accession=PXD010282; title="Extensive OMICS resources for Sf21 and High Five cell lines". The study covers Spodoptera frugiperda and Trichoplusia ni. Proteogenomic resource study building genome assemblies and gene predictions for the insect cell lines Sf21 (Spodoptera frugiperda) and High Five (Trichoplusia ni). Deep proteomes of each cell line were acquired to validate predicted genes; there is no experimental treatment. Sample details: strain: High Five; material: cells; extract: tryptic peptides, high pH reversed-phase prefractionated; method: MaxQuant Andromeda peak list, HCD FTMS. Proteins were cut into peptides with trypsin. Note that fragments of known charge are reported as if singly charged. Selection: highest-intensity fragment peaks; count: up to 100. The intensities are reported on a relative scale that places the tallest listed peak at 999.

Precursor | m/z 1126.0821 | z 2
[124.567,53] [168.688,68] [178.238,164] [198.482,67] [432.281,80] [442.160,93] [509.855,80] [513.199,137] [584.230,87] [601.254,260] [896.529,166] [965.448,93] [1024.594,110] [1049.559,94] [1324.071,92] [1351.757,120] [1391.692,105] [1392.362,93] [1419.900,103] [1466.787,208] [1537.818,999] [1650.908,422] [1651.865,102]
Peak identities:
  432.281 y4
  442.160 b5-NH3
  513.199 b6-NH3
  584.230 b7-NH3
  601.254 b7
  896.529 y8
  1024.594 y9
  1351.757 y12
  1466.787 y13
  1537.818 y14
  1650.908 y15
Putative peptide: AANSDAAIADDVIQHDVLTAIK [90%]
Mods: none
Chemical formula: C96H159N27O35
Calculated monoisotopic mass: 2250.1492 Da
Precursor mass error: +0.2 ppm
Share of listed intensity explained: 71%
Cleavages seen: 7 of 21
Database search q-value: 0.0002
From protein: Neurofilament heavy polypeptide-like (LOC113499990, A0A7E5W7G3)
Protein positions: 158-179
Protein's organism: Trichoplusia ni
Measured neutral mass: 2250.150 Da